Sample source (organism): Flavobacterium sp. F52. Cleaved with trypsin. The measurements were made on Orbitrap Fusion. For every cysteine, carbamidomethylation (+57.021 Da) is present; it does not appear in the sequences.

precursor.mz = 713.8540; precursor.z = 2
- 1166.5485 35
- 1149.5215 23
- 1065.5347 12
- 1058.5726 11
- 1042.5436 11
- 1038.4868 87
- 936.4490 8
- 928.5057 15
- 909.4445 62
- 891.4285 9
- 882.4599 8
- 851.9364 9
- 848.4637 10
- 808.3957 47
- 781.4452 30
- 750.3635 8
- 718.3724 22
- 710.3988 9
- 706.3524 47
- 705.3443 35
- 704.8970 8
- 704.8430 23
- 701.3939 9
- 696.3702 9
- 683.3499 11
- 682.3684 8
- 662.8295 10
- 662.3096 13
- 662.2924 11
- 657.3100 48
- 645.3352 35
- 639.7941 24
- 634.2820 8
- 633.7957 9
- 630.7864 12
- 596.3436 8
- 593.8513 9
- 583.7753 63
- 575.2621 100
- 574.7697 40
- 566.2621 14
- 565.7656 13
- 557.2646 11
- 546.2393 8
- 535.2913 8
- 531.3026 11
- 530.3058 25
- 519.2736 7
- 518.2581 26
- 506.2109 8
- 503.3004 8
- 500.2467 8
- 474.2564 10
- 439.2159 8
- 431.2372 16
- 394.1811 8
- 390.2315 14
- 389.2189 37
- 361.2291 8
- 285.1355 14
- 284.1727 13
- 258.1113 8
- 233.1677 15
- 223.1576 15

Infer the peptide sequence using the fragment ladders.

The precursor m/z of 713.8540 at charge 2+ translates to a neutral mass of 1425.693 Da.

Stepping through the y ions from the C-terminus, beginning from water plus a proton (19.018):
y2 284.1727: +265.1549 = a gap (could be H + K, in either order)
y3 431.2372: +147.0645 = F
y4 530.3058: +99.0686 = V
y5 645.3352: +115.0294 = D
y6 808.3957: +163.0605 = Y
y7 909.4445: +101.0488 = T
y8 1038.4868: +129.0423 = E
y9 1166.5485: +128.0617 = Q
Last y ion to MH+: 260.15 = a gap (could be F + L/I, in either order)

b fragments, read from the N-terminus, starting with one proton (1.007):
b(n) 389.2189: +388.2116 = a gap of unknown composition
b(n) 518.2581: +129.0392 = E

What the steps support is {260.15}QETYDVF{265.1549}; they leave the rest open.

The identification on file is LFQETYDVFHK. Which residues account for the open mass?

260.15 = LF (calculated 260.152)
265.1549 = HK (calculated 265.154)
Its calculated mass is 1425.693 Da, and the precursor gives 1425.693.

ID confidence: 0.99
Fragment annotation: y2 +HK at 284.1727; y3 +F at 431.2372; y4 +V at 530.3058; y5 +D at 645.3352; y6 +Y at 808.3957; y7 +T at 909.4445; y8 +E at 1038.4868; y9 +Q at 1166.5485; y9++ at 583.7753; y10++ +F at 657.3100; b3 +LFQ at 389.2189; b4 +E at 518.2581; y7-H2O at 891.4285; y9-NH3 at 1149.5215; y9-H2O++ at 574.7697; y9-NH3++ at 575.2621; b4-H2O at 500.2467; a2 at 233.1677; a3 at 361.2291; precursor-H2O++ at 704.8430; precursor-NH3++ at 705.3443; internal FH at 285.1355